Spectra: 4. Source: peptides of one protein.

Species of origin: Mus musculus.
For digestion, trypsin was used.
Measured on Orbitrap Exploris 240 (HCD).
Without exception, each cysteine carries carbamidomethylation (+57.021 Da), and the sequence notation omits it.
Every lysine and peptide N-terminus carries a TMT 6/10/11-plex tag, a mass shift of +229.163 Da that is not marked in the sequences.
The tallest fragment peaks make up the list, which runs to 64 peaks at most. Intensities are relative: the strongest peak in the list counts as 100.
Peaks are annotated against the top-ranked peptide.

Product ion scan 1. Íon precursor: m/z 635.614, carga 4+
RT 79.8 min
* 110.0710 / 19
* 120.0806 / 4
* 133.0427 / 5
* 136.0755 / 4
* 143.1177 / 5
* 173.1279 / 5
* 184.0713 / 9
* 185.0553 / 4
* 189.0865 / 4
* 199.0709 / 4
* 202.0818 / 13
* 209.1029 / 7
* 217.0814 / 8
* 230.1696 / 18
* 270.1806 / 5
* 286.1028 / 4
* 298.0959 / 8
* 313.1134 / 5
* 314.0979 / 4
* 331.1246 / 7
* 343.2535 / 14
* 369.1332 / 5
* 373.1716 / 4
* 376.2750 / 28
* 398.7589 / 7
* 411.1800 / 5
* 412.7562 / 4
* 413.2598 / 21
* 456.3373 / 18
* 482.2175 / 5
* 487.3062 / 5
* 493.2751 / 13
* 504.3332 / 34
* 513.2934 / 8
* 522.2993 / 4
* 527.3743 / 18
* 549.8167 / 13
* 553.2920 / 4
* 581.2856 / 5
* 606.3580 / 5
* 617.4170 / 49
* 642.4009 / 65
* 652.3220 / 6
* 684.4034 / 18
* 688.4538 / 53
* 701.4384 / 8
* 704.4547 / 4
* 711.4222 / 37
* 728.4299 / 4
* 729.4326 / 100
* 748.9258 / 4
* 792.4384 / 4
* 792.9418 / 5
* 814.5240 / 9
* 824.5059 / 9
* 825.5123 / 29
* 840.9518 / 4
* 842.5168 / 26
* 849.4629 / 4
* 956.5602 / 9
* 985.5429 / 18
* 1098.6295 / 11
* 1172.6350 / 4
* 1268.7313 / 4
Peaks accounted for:
y1 +K	376.2750
y2 +Q	504.3332
y3 +L	617.4170
y4 +A	688.4538
y5 +H	825.5123
y5++	413.2598
y6 +C	985.5429
y6++	493.2751
y7 +L	1098.6295
y7++	549.8167
y8++ +I	606.3580
y9 +G	1268.7313
y10++ +V	684.4034
y11++ +E	748.9258
y12++ +S	792.4384
y13++ +N	849.4629
b1 +I	343.2535
b2 +L	456.3373
b3 +A	527.3743
b4 +D	642.4009
b5 +S	729.4326
b6 +I	842.5168
b7 +N	956.5602
b9 +SE	1172.6350
y2-NH3	487.3062
y13-NH3++	840.9518
b5-H2O	711.4222
b6-H2O	824.5059
a5	701.4384
a6	814.5240
internal NS-H2O	184.0713
internal SE-CO	189.0865
internal SE-H2O	199.0709
internal NS	202.0818
internal HA	209.1029
internal SE	217.0814
internal VGI	270.1806
internal CH	298.0959
internal NSE-H2O	313.1134
internal NSE	331.1246
internal CHA	369.1332
internal SEVG	373.1716
internal LCH	411.1800
internal LCHA	482.2175
immonium H	110.0710
immonium C(cam)	133.0427
intact tag	230.1696
y12++ 13C	792.9418
Top hit: ILADSINSEVGILCHALQK (confidence 0.99)

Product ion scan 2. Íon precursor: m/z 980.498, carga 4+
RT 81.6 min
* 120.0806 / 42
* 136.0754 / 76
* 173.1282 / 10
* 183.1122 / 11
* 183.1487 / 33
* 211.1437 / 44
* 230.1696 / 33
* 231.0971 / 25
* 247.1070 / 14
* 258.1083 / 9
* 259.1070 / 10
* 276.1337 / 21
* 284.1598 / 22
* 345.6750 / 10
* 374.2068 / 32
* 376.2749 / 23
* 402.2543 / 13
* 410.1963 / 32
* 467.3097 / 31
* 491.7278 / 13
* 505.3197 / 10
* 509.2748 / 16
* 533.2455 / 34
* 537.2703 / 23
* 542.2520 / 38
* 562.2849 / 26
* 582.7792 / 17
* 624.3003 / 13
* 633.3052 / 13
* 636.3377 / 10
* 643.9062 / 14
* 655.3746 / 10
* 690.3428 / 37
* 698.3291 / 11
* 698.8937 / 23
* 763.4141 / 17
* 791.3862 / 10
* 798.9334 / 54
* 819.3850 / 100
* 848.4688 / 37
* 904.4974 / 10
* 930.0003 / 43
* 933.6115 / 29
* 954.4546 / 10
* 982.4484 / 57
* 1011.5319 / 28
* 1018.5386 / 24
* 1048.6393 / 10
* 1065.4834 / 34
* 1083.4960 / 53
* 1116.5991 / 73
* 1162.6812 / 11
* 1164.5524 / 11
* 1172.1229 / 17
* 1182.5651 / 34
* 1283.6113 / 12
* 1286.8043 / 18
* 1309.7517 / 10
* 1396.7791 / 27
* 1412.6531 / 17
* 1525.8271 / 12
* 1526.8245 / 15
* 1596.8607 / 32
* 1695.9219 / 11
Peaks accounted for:
y1 +K	376.2749
y2 +E	505.3197
y4 +AK	933.6115
y4++	467.3097
y5 +D	1048.6393
y6 +N	1162.6812
y7 +F	1309.7517
y7++	655.3746
y8 +S	1396.7791
y8++	698.8937
y9 +E	1525.8271
y9++	763.4141
y9+++	509.2748
y10 +A	1596.8607
y10++	798.9334
y11 +V	1695.9219
y11++	848.4688
y12++ +Y	930.0003
y13++ +Y	1011.5319
y15++ +PL	1116.5991
b2 +TA	402.2543
b3 +C	562.2849
b4 +Q	690.3428
b5 +E	819.3850
b6 +Y	982.4484
b7 +T	1083.4960
b8 +V	1182.5651
b9 +T	1283.6113
b10 +E	1412.6531
y16-NH3++	1172.1229
b7-H2O	1065.4834
b8-H2O	1164.5524
a5	791.3862
a6	954.4546
internal PL-CO	183.1487
internal PL	211.1437
internal TE	231.0971
internal QE	258.1083
internal FQ	276.1337
internal PLY	374.2068
internal PLYY	537.2703
internal PLYYV	636.3377
immonium F	120.0806
immonium Y	136.0754
intact tag	230.1696
y9 13C	1526.8245
Top hit: TACQEYTVTEFQPLYYVAESFNDAKEK (confidence 0.99)

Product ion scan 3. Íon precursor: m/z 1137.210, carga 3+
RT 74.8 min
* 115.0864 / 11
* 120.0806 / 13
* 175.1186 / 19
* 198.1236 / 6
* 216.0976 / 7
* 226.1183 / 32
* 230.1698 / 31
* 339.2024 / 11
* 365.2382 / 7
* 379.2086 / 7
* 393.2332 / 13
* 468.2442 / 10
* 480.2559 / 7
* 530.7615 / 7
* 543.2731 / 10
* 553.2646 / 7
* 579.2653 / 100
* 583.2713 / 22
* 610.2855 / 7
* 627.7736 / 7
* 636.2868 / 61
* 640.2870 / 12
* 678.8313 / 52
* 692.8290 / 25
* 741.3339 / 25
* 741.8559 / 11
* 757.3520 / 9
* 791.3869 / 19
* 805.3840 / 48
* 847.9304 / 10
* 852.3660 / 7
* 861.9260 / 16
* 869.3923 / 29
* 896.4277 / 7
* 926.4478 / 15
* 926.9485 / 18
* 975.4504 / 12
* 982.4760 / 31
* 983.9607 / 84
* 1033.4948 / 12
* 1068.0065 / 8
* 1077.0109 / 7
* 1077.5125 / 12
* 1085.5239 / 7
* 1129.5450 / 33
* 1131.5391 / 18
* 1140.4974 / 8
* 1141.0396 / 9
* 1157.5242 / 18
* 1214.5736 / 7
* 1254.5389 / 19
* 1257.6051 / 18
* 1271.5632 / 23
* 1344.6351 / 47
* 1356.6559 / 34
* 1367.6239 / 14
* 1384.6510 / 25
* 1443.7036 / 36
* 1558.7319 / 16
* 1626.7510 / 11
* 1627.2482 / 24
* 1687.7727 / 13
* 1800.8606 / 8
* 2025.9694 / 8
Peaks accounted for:
y1 +R	175.1186
y3 +GF	379.2086
y4 +T	480.2559
y5 +C	640.2870
y6 +T	741.3339
y7 +Q	869.3923
y8 +L	982.4760
y9 +F	1129.5450
y10 +Q	1257.6051
y11 +S	1344.6351
y12 +V	1443.7036
y13 +D	1558.7319
y14 +E	1687.7727
y15 +L	1800.8606
y17 +PQ	2025.9694
b1 +Y	393.2332
b2 +C	553.2646
b3 +G	610.2855
b4 +F	757.3520
b7 +RED	1157.5242
b7++	579.2653
b8 +N	1271.5632
b8++	636.2868
b9 +I	1384.6510
b9++	692.8290
b11++ +PQ	805.3840
b12++ +L	861.9260
b13++ +E	926.4478
b14++ +D	983.9607
b15++ +V	1033.4948
b16++ +S	1077.0109
b17++ +Q	1141.0396
b18++ +F	1214.5736
y7-NH3	852.3660
b5-NH3	896.4277
b7-NH3	1140.4974
b8-NH3	1254.5389
b8-NH3++	627.7736
b9-NH3	1367.6239
b14-NH3++	975.4504
b16-H2O++	1068.0065
a1	365.2382
a9	1356.6559
p-NH3+++	1131.5391
internal PQ-CO	198.1236
internal SQ	216.0976
internal PQ	226.1183
internal IPQ	339.2024
internal PQLE	468.2442
internal PQLED	583.2713
immonium F	120.0806
intact tag	230.1698
b13++ 13C	926.9485
b16++ 13C	1077.5125
Top hit: YCGFREDNIPQLEDVSQFLQTCTGFR (confidence 0.99)

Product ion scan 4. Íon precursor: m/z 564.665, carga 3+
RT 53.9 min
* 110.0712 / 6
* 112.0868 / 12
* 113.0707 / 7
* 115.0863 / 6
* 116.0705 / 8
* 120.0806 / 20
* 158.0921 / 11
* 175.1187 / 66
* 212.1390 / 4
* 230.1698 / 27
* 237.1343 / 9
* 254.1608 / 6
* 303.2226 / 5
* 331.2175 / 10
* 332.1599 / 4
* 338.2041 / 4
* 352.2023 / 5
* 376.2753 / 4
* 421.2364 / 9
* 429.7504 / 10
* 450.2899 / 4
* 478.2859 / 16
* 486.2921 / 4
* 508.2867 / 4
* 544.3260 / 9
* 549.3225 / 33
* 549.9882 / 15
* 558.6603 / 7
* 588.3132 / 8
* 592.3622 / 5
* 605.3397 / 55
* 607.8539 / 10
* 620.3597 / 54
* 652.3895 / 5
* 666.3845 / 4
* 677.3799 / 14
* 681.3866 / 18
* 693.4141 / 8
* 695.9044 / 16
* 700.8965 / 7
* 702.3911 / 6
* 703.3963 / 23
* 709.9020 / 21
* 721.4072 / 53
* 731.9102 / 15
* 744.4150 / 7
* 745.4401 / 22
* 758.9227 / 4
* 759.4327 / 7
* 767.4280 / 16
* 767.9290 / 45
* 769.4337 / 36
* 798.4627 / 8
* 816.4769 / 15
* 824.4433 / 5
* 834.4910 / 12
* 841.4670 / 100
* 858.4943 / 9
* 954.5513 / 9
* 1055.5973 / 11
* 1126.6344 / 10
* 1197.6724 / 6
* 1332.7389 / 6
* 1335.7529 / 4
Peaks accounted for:
y1 +R	175.1187
y4 +FSV	508.2867
y5 +P	605.3397
y7 +PR	858.4943
y7++	429.7504
y8++ +I	486.2921
y11++ +AAT	607.8539
y12++ +F	681.3866
b1 +T	331.2175
b2 +F	478.2859
b3 +A	549.3225
b4 +A	620.3597
b5 +T	721.4072
b6 +I	834.4910
b8++ +PR	544.3260
b10++ +PF	666.3845
b11++ +S	709.9020
b12++ +V	759.4327
y1-NH3	158.0921
y5-NH3	588.3132
y6-NH3	744.4150
y7-NH3	841.4670
y7-NH3++	421.2364
y8-NH3	954.5513
y9-NH3	1055.5973
y10-NH3	1126.6344
y11-NH3	1197.6724
b5-H2O	703.3963
b6-H2O	816.4769
b11-H2O++	700.8965
a1	303.2226
a2	450.2899
a4	592.3622
a5	693.4141
p-H2O+++	558.6603
internal PR	254.1608
internal PFS	332.1599
immonium R-NH3	112.0868
immonium F	120.0806
intact tag	230.1698
Top hit: TFAATIPRPFSVR (confidence 0.99)

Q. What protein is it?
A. Phenylalanine-4-hydroxylase (Pah, P16331).

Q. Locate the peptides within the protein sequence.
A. YCGFREDNIPQLEDVSQFLQTCTGFR (216-241), TACQEYTVTEFQPLYYVAESFNDAKEK (372-398), TFAATIPRPFSVR (401-413), ILADSINSEVGILCHALQK (432-450).

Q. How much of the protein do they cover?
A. A total of 85 of 453 residues (19%).